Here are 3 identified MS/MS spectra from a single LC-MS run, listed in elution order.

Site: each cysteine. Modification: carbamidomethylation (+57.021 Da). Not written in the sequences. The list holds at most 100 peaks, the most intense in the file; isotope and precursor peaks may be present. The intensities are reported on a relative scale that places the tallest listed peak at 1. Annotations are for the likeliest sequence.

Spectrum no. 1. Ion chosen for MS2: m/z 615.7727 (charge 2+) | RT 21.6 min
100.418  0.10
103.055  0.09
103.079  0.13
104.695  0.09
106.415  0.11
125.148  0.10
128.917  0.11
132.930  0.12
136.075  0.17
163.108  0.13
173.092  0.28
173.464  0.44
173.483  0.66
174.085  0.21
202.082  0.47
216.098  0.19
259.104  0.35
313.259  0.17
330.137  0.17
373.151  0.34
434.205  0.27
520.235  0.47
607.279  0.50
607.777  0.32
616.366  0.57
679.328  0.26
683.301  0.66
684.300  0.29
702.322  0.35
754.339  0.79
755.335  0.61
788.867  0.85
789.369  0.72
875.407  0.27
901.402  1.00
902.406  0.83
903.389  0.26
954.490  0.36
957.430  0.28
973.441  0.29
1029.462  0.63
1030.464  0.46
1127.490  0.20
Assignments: 520.235 -> y5 | 683.301 -> y6 | 754.339 -> y7 | 901.402 -> y8 | 1029.462 -> y10 | 202.082 -> b2 | 259.104 -> b3 | 330.137 -> b4 | 174.085 -> a2 | 216.098 -> internal SGA | 136.075 -> immonium Y | 684.300 -> y6 isotope | 902.406 -> y8 isotope | 1030.464 -> y10 isotope
Possible sequences:
  NSGAFAYSGDNK (prob. 0.99)
Modifications: none; Theoretical neutral mass: 1229.5313 Da; Precursor mass error: -0.4 ppm; Explained intensity: 43%; Protein: But2 family protein But2 (but2, B6JZ24); Residues: 92-103; Species: Schizosaccharomyces japonicus; Observed mass: 1229.531 Da; Residues the ladder does not order: N1-S2, S8-K12

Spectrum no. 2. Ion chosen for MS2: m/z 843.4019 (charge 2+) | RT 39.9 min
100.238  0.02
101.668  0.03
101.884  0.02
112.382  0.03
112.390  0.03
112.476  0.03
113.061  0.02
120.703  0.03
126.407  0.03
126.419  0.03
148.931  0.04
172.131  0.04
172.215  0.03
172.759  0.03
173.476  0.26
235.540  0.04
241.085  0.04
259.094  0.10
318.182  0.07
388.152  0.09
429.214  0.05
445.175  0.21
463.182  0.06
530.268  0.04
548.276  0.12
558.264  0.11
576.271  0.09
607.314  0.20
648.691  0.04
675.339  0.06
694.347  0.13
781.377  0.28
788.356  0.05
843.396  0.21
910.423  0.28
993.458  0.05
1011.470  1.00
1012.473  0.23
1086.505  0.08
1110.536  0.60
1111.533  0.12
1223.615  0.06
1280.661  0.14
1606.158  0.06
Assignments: 607.314 -> y5 | 694.347 -> y6 | 781.377 -> y7 | 910.423 -> y8 | 1011.470 -> y9 | 1110.536 -> y10 | 1223.615 -> y11 | 1280.661 -> y12 | 259.094 -> b2 | 463.182 -> b4 | 576.271 -> b5 | 675.339 -> b6 | 993.458 -> y9-H2O | 241.085 -> b2-H2O | 388.152 -> b3-H2O | 445.175 -> b4-H2O | 558.264 -> b5-H2O | 548.276 -> a5 | 318.182 -> internal FGL | 1012.473 -> y9 isotope | 1111.533 -> y10 isotope
Possible sequences:
  EEFGLVTESSPEYAK (prob. 0.99)
Modifications: none; Theoretical neutral mass: 1684.7832 Da; Precursor mass error: +3.6 ppm; Explained intensity: 77%; Protein: Inorganic pyrophosphatase (ipp1, B6K0W1); Residues: 240-254; Species: Schizosaccharomyces japonicus; Observed mass: 1684.789 Da; Residues the ladder does not order: P11-K15

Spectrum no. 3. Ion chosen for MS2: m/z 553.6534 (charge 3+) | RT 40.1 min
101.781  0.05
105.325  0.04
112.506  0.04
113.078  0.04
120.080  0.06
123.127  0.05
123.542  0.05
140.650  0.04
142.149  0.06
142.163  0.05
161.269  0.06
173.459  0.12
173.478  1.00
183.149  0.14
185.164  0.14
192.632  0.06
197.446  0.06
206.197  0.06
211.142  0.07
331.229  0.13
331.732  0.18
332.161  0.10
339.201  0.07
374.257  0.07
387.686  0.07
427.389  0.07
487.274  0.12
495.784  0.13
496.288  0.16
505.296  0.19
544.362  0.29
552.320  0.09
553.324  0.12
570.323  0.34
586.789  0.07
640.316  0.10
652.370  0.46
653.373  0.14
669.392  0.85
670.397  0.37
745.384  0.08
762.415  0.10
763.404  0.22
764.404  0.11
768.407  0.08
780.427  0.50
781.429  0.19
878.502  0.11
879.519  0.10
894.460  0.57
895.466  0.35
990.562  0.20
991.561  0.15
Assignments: 505.296 -> y5 | 652.370 -> y6 | 780.427 -> y7 | 990.562 -> y9 | 495.784 -> y9(2+) | 570.323 -> b6 | 669.392 -> b7 | 879.519 -> b9 | 762.415 -> y7-H2O | 763.404 -> y7-NH3 | 487.274 -> y9-NH3(2+) | 183.149 -> internal PI-CO | 211.142 -> internal PI | 339.201 -> internal PIQ | 120.080 -> immonium F | 496.288 -> y9(2+) isotope | 653.373 -> y6 isotope | 670.397 -> b7 isotope | 764.404 -> y7-NH3 isotope | 781.429 -> y7 isotope | 991.561 -> y9 isotope
Possible sequences:
  KPAVSSVPIQFGSITK (prob. 0.90)
Modifications: none; Theoretical neutral mass: 1657.9403 Da; Precursor mass error: -1.2 ppm; Explained intensity: 52%; Protein: Translation initiation factor eIF4G (tif471, B6JZC5); Residues: 99-114; Species: Schizosaccharomyces japonicus; Observed mass: 1657.938 Da; Residues the ladder does not order: K1-S6, P8-I9, G12-K16

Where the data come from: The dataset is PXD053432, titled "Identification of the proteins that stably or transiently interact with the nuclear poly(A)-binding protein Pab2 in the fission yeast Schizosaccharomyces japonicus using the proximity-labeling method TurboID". The sample material stems from Schizosaccharomyces japonicus. Digested with trypsin. Spectra from Orbitrap Fusion, fragmentation method HCD.